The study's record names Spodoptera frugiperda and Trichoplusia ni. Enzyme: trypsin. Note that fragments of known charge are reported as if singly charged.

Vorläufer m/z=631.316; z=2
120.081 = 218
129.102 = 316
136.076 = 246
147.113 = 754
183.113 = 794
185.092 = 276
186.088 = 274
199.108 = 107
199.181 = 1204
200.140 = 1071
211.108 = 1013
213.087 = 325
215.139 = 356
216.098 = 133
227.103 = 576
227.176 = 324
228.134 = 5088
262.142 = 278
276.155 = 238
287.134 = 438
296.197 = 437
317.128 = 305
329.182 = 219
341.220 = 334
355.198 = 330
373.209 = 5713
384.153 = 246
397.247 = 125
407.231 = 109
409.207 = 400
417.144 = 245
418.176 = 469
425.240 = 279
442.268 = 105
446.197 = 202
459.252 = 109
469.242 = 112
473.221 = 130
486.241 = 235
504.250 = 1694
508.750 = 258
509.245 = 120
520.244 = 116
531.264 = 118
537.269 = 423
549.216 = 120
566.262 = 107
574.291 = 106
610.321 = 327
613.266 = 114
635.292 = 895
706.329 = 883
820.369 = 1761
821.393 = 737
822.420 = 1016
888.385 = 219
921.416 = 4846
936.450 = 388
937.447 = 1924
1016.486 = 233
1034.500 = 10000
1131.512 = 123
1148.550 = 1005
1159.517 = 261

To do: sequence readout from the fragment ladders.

For the precursor at m/z 631.316 in charge state 2+, the neutral mass is 1260.617 Da.

Reading the y ions from the C-terminus, with water plus a proton (19.018) as the start:
y1 147.113: +128.095 = K
y2 276.155: +129.042 = E
y3 373.209: +97.054 = P
y4 504.250: +131.041 = M
y5 635.292: +131.042 = M
y6 706.329: +71.037 = A
y7 820.369: +114.040 = N
y8 921.416: +101.047 = T
y9 1034.500: +113.084 = L/I
y10 1148.550: +114.050 = N
The last y ion falls 113.07 short of MH+, which corresponds to L/I

b ions: N-terminus first, starting mass one proton (1.007):
b2 228.134: +227.127 = perhaps A + R, or L/I + N, or Q + V (order unknown)
b3 341.220: +113.086 = L/I
b4 442.268: +101.048 = T

The sequence assigned to this spectrum is LNITNAMMPEK, and its computed mass is 1260.621 Da. The steps do not tell L from I, so the letters chosen there are not shown by the ladders.

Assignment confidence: firm, 99%
Matched peaks:
1034.500  y9
373.209  y3
228.134  b2
921.416  y8
820.369  y7
504.250  y4
200.140  a2
211.108  b2-17
1148.550  y10
635.292  y5
706.329  y6
147.113  y1
227.103  int(PE)
418.176  int(TNAM)
287.134  int(TNA)
215.139  int(IT)
341.220  b3
355.198  y3-18
610.321  b6-17
129.102  y1-18
317.128  int(NAM)
425.240  b4-17
186.088  int(NA)
508.750  y9-18(2+)
276.155  y2
486.241  y4-18
1016.486  y9-18
329.182  int(NIT)
216.098  int(TN)
1131.512  y10-17
509.245  y9-17(2+)
566.262  y10-17(2+)
199.108  int(PE-28)
442.268  b4